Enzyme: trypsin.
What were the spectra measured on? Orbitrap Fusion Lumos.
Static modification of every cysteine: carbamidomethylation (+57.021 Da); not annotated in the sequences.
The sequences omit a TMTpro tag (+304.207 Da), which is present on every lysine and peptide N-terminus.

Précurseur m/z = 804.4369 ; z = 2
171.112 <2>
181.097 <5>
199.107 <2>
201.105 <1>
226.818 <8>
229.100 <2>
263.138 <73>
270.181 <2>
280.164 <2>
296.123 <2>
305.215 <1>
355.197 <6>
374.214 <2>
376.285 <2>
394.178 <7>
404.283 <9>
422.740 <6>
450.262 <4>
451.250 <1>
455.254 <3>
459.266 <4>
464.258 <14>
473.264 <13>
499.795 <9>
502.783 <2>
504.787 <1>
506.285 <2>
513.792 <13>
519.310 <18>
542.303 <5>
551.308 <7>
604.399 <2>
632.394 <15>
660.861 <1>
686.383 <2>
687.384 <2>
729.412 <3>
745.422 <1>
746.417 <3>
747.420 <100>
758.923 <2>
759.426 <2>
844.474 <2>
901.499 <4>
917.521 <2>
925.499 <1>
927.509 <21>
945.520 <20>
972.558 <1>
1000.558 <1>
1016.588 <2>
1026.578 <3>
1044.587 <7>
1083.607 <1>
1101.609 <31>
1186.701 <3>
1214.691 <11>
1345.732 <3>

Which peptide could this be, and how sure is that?
#1 VDIDPTVGLMPF, almost certain

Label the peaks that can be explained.
internal GL 171.112, internal PT-H2O 181.097, internal PT 199.107, internal MP-CO 201.105, internal MP 229.100, y2 263.138, internal VGL 270.181, whole tag 305.215, internal PTVG 355.197, a1 376.285, y3 394.178, b1 404.283, b2 519.310, a3 604.399, b3 632.394, b4-H2O 729.412, b4 747.420, b5 844.474, a6 917.521, b6-H2O 927.509, b6 945.520, a7 1016.588, b7-H2O 1026.578, b7 1044.587, b8-H2O 1083.607, b8 1101.609, a9 1186.701, b9 1214.691, b10 1345.732